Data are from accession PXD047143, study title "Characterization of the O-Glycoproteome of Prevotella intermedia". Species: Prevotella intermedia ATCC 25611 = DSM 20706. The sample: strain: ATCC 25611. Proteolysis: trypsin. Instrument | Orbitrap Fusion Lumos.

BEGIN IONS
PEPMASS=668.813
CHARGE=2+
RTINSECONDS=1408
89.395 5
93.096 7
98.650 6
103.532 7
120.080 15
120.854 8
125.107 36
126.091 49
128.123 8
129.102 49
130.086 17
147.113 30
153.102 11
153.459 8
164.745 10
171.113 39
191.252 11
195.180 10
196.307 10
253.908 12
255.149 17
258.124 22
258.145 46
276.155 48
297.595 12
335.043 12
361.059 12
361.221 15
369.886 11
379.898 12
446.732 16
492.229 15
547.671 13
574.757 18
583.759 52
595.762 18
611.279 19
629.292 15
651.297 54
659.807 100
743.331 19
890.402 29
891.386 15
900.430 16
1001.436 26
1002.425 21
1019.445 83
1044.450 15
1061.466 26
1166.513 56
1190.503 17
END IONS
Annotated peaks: 147.113 [y1], 276.155 [y2], 492.229 [y4], 629.292 [y5], 743.331 [y6], 890.402 [y7], 1019.445 [y8], 1166.513 [y9], 583.759 [y9^2], 171.113 [b1], 1061.466 [b8], 1190.503 [b9], 595.762 [b9^2], 129.102 [y1-H2O], 130.086 [y1-NH3], 258.145 [y2-H2O], 611.279 [y5-H2O], 1001.436 [y8-H2O], 1002.425 [y8-NH3], 574.757 [y9-H2O^2], 1044.450 [b8-NH3], 659.807 [precursor-H2O^2], 120.080 [imm F]
Leading candidate: [+42.0106]-KFEFNHTDEK 0.90
Molecular formula: C60H85N15O20
Monoisotopic mass: 1335.6095 Da
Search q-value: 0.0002
Measured neutral mass: 1335.611 Da
Residues the ladder does not order: T7-D8